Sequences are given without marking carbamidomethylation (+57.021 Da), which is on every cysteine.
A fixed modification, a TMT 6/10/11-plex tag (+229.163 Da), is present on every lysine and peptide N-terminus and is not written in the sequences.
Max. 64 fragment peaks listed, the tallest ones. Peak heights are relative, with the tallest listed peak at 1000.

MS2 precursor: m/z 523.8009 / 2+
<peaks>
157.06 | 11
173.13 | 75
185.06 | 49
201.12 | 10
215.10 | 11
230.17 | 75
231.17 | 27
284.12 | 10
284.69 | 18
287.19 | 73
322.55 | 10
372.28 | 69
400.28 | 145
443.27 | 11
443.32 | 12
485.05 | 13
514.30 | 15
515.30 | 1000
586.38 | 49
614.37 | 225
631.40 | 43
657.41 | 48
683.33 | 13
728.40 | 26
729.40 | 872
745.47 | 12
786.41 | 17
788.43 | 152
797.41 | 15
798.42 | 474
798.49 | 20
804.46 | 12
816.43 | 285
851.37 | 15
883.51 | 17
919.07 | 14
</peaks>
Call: GLDVDSLV - 99%
Modifications: only the fixed ones
Matched intensity: 90%
Backbone bonds with an ion: 6 of 7
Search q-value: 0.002
Protein: Large ribosomal subunit protein uL22 (RPL17, P18621)
Protein's organism: Homo sapiens
Termini: one end was not made by the enzyme
Ion assignments: internal SL-CO (173.13); internal SL (201.12); internal DV (215.10); intact tag (230.17); y2 (231.17); b1 (287.19); a2 (372.28); b2 (400.28); b3 (515.30); a4 (586.38); b4 (614.37); b5 (729.40); a6 (788.43); b6-H2O (798.42); b6 (816.43)

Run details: The sample was obtained from Homo sapiens. The sample: material: lung tissue; clinical group: never-smoker lung adenocarcinoma without EGFR or ALK alteration; extract: tryptic peptides, high-pH reversed-phase fraction, global proteome; fraction: 5. Enzymatic digestion was performed using trypsin. Instrument and fragmentation method: Q Exactive, HCD.